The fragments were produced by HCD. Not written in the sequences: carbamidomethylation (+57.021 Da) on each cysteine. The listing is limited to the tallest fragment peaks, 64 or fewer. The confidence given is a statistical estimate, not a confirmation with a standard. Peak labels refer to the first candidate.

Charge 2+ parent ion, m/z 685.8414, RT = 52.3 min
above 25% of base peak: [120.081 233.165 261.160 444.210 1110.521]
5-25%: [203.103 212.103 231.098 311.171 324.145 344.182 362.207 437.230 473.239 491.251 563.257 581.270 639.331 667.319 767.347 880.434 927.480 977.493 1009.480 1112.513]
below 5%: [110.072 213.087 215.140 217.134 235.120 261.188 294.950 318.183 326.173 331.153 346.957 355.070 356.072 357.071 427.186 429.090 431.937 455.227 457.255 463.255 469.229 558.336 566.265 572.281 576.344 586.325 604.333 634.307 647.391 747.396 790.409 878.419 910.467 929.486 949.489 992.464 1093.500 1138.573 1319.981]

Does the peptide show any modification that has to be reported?
None to report.

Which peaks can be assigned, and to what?
a2 233.165 | y9 1110.521 | imm(F) 120.081 | b2 261.160 | y4 444.210 | y6 767.347 | y7 880.434 | y5 581.270 | int(TE) 231.098 | b4-H2O 473.239 | b4 491.251 | int(PN) 212.103 | y8 1009.480 | y5-H2O 563.257 | b3 362.207 | int(ITE) 344.182 | int(WH) 324.145 | int(PNV) 311.171 | int(TE-CO) 203.103 | int(IWH) 437.230 | b7 927.480 | b5-H2O 586.325 | b5 604.333 | int(IT) 215.140 | int(HP) 235.120 | a4 463.255 | y4-NH3 427.186 | y9-NH3 1093.500 | int(ITE-H2O) 326.173 | int(TE-H2O) 213.087 | b9 1138.573 | a5 576.344 | b6 790.409 | imm(H) 110.072

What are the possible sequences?
* FITEIWHPNVD, 99%

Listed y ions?
y4, y5, y6, y7, y8 and y9.

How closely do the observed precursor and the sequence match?
Compared with the calculated m/z (685.8406), the error amounts to +1.2 ppm.

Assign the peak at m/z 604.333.
Peak m/z 604.333 -> b5: the first 5 residues (FITEI), charge 1+.